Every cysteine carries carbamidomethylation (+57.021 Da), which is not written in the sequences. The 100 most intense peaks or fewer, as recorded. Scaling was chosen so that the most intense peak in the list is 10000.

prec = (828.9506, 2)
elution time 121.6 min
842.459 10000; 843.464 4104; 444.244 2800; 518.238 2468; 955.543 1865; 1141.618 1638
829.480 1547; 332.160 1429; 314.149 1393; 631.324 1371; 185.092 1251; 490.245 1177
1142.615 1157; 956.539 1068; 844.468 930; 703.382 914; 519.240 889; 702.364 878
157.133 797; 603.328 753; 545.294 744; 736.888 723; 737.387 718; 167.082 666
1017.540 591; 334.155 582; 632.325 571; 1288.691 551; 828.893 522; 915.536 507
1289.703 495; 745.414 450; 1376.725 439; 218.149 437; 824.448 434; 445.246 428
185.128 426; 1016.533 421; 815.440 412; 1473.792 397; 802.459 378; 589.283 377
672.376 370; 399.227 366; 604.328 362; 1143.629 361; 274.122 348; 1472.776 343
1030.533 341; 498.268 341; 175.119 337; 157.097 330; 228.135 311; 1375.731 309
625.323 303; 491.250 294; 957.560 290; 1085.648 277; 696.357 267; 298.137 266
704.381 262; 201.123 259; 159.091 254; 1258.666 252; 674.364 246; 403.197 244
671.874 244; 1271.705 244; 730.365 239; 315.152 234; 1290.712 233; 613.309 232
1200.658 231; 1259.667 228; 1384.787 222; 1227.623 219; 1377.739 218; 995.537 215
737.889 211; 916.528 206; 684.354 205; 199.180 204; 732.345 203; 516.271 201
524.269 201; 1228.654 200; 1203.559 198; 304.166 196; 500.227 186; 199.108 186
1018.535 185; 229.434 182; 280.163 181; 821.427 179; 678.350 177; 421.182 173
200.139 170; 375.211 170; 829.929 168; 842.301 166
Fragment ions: 218.149 y2 +AK, 444.244 y4 +PE, 545.294 y5 +T, 745.414 y7 +SL, 842.459 y8 +P, 955.543 y9 +I, 1141.618 y10 +W, 1288.691 y11 +F, 1375.731 y12 +S, 1472.776 y13 +P, 736.888 y13 2+, 185.128 b2 +AL, 516.271 b5 +PSF, 702.364 b6 +W, 815.440 b7 +I, 200.139 y2-H2O, 201.123 y2-NH3, 824.448 y8-H2O, 498.268 b5-H2O, 684.354 b6-H2O, 157.133 a2, 674.364 a6, 157.097 int(PS-CO), 167.082 int(PS-H2O), 185.092 int(PS), 199.108 int(TP), 298.137 int(PEA), 314.149 int(PSF-H2O), 332.160 int(PSF), 334.155 int(FW), 445.246 int(LPSF), 518.238 int(PSFW), 631.324 int(PSFWI), 159.091 immonium W, 315.152 int(PSF-H2O) iso1, 519.240 int(PSFW) iso1, 632.325 int(PSFWI) iso1, 737.387 y13 2+ iso1, 737.889 y13 2+ iso2, 843.464 y8 iso1, 844.468 y8 iso2, 956.539 y9 iso1, 1142.615 y10 iso1, 1289.703 y11 iso1, 1290.712 y11 iso2, 1376.725 y12 iso1, 1377.739 y12 iso2, 1473.792 y13 iso1
Candidate: ALPSFWIPSLTPEAK
Conf.: very strong, 99%
Other candidates: n/a
Precursor error: -3.4 ppm
Matched intensity: 73%
Cleavages seen: 10 of 14
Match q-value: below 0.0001
Organism: Cricetulus griseus
Neutral mass: 1655.887 Da

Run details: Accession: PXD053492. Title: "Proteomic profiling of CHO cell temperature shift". Sample source (organism): Cricetulus griseus. The sample: strain: CHO-K1 (monoclonal antibody producing); material: cells; medium: SFM-II; treatment: temperature shift to 31 °C. Proteins were digested with trypsin. The instrument in this experiment was Orbitrap Eclipse; ions were fragmented by HCD.